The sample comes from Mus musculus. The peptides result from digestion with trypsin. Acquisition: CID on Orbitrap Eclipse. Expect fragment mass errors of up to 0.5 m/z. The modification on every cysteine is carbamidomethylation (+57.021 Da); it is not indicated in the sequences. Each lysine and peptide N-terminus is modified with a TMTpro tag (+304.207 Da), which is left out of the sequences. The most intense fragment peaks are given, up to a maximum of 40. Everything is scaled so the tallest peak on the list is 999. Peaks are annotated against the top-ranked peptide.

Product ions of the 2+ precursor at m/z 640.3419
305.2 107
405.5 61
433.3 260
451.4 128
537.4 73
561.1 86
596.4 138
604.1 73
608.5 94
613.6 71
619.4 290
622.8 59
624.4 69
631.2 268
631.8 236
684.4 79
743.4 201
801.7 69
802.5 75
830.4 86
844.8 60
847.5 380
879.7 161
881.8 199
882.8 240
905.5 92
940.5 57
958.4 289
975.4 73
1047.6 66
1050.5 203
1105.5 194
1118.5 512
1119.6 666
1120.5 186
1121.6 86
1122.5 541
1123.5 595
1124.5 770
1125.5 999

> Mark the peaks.
537.4 y4; 684.4 y5; 847.5 y6; 433.3 b1; 596.4 b2; 743.4 b3; 958.4 b5; 1105.5 b6; 305.2 y2-NH3; 940.5 b5-H2O; 405.5 a1; 802.5 a4; 830.4 b4 or y6-NH3; 631.2 precursor-H2O²⁺

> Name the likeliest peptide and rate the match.
QYFSQFR, probability 0.99

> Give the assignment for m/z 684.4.
The peak at m/z 684.4 is y5: the last 5 residues (FSQFR), charge 1+.